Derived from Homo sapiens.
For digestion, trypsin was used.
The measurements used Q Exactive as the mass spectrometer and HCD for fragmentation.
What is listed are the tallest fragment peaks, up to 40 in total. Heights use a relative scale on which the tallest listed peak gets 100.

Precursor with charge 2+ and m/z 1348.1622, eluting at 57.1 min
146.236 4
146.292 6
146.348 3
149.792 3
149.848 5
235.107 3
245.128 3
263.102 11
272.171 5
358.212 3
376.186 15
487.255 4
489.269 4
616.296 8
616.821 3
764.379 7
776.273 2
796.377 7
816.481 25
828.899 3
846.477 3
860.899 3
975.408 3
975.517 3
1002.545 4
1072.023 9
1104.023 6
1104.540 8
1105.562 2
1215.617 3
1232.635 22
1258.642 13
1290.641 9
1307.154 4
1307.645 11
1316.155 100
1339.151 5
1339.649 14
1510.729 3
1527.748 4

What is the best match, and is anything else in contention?
* DFLLPFLEEPM(+15.99)DTEADLQFRPR - 99%

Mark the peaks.
235.107 = a2, 245.128 = int. PF, 263.102 = b2, 272.171 = y2, 358.212 = int. LPF, 376.186 = b3, 487.255 = int. PFLE, 489.269 = b4, 616.296 = int. PFLEE, 764.379 = y13-CH4SO++, 796.377 = y13++, 816.481 = y6, 828.899 = y14-CH4SO++, 846.477 = b7, 860.899 = y14++, 975.517 = b8, 1002.545 = y8, 1072.023 = y18-CH4SO++, 1104.023 = y18++, 1215.617 = y10-NH3, 1232.635 = y10, 1258.642 = y21-CH4SO++, 1290.641 = y21++, 1316.155 = precursor-CH4SO++, 1339.151 = precursor-H2O++, 1339.649 = precursor-NH3++, 1527.748 = y13-CH4SO